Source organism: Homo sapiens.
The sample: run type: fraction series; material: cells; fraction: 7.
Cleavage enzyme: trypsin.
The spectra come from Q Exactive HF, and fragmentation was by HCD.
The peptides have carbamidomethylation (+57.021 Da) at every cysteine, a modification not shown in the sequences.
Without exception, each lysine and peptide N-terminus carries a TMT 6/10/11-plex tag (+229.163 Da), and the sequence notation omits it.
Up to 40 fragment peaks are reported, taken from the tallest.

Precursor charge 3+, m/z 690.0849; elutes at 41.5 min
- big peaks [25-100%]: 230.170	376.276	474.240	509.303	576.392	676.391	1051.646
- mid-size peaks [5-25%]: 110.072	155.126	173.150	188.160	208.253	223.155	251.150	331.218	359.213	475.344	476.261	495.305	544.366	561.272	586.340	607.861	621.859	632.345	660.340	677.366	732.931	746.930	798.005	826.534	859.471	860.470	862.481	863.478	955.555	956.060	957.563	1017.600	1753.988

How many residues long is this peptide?
Residue count: 13.

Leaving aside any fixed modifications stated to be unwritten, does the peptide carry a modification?
No, there is none to report.

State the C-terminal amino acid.
Lysine (K)

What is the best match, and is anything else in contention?
EDSVKPGAHLTVK (confident)

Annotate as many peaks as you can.
Imm-H (110.072), internal HL-CO (223.155), intact tag (230.170), internal HL (251.150), a1 (331.218), b1 (359.213), y1 (376.276), b2 (474.240), y2 (475.344), internal PGAHL (476.261), b5++ (509.303), internal SVK (544.366), b3 (561.272), y3 (576.392), b7++ (586.340), b8++ (621.859), a4 (632.345), b4 (660.340), b10++ (746.930), y11++ (798.005), y5 (826.534), b5 (1017.600), y8 (1051.646)

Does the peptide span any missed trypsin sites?
No.